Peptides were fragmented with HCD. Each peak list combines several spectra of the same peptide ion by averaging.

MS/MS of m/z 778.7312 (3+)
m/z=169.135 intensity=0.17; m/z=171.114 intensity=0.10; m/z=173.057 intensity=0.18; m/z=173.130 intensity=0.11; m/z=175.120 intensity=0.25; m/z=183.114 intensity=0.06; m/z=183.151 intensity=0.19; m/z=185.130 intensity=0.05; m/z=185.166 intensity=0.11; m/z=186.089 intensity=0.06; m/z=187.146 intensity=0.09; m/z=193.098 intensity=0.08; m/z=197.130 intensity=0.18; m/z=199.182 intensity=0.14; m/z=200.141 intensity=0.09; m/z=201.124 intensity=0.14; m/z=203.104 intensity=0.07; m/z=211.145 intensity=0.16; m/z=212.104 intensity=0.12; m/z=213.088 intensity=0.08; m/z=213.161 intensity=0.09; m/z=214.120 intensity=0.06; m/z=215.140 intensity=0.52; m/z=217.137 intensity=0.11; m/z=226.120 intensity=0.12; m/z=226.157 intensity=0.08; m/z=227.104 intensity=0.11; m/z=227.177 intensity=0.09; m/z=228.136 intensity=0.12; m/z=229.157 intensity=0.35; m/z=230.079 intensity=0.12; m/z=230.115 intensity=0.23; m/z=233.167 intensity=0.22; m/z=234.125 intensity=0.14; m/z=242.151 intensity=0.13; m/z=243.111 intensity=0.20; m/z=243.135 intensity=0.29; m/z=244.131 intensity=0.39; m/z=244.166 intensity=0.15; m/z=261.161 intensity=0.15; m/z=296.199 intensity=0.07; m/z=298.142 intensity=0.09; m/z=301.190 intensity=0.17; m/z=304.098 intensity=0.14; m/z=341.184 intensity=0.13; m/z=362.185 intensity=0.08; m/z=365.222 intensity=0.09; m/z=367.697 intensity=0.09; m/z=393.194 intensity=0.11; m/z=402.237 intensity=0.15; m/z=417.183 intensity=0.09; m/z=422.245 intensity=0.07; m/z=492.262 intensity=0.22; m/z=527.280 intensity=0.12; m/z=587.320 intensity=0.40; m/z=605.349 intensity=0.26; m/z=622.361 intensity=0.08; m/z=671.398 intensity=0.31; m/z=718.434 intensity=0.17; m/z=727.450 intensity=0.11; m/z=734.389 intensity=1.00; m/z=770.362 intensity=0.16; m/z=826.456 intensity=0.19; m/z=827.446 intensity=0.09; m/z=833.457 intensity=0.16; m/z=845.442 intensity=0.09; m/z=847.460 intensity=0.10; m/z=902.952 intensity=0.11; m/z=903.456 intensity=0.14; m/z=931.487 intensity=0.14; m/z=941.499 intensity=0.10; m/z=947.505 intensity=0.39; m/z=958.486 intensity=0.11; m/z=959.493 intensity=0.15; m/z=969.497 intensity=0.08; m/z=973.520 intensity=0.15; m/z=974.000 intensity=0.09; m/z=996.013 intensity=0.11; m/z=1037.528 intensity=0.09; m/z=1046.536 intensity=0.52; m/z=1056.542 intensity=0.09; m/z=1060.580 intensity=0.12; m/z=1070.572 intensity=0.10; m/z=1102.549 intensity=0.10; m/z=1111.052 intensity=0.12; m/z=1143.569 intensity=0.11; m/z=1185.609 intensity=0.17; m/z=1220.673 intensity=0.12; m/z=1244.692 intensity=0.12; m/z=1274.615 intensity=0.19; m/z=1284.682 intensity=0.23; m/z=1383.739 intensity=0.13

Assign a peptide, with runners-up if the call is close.
IETEAQRLDSMINDLLVMSR [99%]

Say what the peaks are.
[(215.140, "a_2"), (1046.536, "y_18(2+)"), (947.505, "y_8"), (243.135, "b_2"), (605.349, "y_5"), (175.120, "y_1"), (492.262, "y_4"), (1274.615, "b_11"), (718.434, "y_6"), (833.457, "y_7"), (931.487, "y_16(2+)"), (1111.052, "y_19(2+)"), (1060.580, "y_9"), (1143.569, "b_10"), (393.194, "y_3"), (996.013, "y_17(2+)"), (941.499, "b_8"), (1102.549, "y_19-17(2+)"), (1056.542, "b_9"), (1037.528, "y_18-18(2+)")]

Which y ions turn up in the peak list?
y1, y3, y4, y5, y6, y7, y8, y9, y16, y17, y18 and y19.

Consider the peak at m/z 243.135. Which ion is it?
m/z 243.135 is labelled b_2, which refers to the first 2 residues (IE), charge 1+.

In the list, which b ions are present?
b2, b8, b9, b10 and b11.